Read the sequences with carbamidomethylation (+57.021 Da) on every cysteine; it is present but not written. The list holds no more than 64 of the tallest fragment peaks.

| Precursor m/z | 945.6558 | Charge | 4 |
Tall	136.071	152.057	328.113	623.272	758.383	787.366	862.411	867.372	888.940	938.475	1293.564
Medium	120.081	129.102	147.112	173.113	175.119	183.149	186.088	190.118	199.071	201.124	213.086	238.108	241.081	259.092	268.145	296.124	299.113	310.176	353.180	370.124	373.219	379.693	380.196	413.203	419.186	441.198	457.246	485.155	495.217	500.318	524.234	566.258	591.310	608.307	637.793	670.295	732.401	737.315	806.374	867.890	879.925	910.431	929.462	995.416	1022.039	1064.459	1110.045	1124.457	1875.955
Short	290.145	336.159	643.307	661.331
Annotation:
120.081 → Imm-F
175.119 → y1
201.124 → a2
290.145 → y2
419.186 → y3
441.198 → int EDVP
495.217 → b4
566.258 → y4
608.307 → b5
623.272 → y5
737.315 → y6
758.383 → b13-NH3++
879.925 → b15-H2O++
888.940 → b15++
929.462 → b16-H2O++
938.475 → b16++
995.416 → y8
1124.457 → y9
1875.955 → b16
Top candidate: IDHELQELLIDRGEDVPS[+79.9663]EEEEEEENGFEDR
Confidence: 90%
Explained intensity: 41%
Bonds covered: 12 of 30
Termini: one end was not made by the enzyme

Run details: Derived from Homo sapiens. Experimental condition: material: cancer cell line. The proteins were cleaved with trypsin. Spectra were acquired on Q Exactive Plus.